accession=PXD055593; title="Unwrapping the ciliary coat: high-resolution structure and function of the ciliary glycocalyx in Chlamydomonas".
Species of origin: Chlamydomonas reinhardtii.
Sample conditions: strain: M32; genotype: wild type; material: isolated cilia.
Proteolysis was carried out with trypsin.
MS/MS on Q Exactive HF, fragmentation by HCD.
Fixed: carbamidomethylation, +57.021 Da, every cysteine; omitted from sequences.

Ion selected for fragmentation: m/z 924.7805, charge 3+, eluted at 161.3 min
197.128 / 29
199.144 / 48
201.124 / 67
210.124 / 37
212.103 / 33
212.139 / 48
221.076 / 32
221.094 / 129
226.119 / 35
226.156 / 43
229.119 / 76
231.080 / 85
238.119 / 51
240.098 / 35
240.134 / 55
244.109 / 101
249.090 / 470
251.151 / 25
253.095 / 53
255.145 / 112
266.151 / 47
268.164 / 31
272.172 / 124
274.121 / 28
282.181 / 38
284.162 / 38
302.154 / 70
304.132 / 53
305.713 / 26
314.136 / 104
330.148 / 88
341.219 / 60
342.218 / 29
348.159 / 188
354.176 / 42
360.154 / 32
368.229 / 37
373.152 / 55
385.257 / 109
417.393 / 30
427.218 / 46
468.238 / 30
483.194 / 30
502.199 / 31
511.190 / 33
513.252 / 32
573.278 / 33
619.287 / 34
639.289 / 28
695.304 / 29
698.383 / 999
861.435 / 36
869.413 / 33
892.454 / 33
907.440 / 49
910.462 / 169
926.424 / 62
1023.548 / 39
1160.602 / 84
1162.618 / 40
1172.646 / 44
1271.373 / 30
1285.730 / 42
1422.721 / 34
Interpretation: M[Oxidation]TVVEGWFAGQQFDHLPDPSELPR (good, 90%)
PTMs: oxidation on M1 | Elemental formula: C125H182N32O38S | Calculated mass: 2771.3014 Da | Error: +6.6 ppm | Share of listed intensity explained: 68% | Cleavages seen: 8 of 23 | Taxon: Chlamydomonas reinhardtii
Peak labels:
698.383,y6
249.090,b2
348.159,b3
910.462,y8
221.094,a2
272.172,y2
255.145,y2-NH3
385.257,y3
314.136,internal PSE
244.109,internal GW
330.148,b3-H2O
231.080,b2-H2O
1160.602,y10
229.119,internal VE
201.124,internal TV
373.152,internal EGW
253.095,internal DH
199.144,internal VV
427.218,internal PSEL
1023.548,y9
284.162,b3-CH4SO
368.229,y3-NH3
892.454,y8-H2O
251.151,internal HL